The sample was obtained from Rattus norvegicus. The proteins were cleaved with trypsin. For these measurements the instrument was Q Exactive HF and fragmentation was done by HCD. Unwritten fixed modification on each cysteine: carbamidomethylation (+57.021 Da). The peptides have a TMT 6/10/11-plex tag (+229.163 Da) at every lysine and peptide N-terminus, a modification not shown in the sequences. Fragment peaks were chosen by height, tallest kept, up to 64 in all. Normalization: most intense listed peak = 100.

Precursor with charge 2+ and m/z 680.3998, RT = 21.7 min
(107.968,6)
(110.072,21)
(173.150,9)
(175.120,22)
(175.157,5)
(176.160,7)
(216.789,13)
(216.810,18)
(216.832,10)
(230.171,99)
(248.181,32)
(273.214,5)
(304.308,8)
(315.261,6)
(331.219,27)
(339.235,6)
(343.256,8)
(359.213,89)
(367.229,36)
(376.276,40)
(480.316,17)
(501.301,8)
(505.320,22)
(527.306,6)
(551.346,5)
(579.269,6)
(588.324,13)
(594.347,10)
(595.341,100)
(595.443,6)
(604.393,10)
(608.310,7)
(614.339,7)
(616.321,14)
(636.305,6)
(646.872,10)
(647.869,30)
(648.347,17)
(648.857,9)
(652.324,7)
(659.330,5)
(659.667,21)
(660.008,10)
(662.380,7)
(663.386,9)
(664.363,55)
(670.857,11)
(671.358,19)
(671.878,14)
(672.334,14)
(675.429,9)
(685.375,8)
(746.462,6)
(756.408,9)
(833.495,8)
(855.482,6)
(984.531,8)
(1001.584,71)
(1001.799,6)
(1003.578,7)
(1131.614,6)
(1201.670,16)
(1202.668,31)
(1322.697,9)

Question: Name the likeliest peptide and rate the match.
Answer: EPASAAVEK
Posterior probability: 99%

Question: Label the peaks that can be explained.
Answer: y(1) at 376.276 | y(2) at 505.320 | y(3) at 604.393 | y(4) at 675.429 | y(5) at 746.462 | y(6) at 833.495 | y(8) at 1001.584 | y(8)(2+) at 501.301 | b(1) at 359.213 | b(3) at 527.306 | b(4) at 614.339 | b(5) at 685.375 | b(6) at 756.408 | b(7) at 855.482 | b(8) at 984.531 | a(1) at 331.219 | precursor-NH3(2+) at 671.878 | cleaved tag at 230.171

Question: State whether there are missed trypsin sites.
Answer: None were missed.

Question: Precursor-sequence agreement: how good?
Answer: From the calculated m/z, 680.3978, an error of +2.9 ppm follows.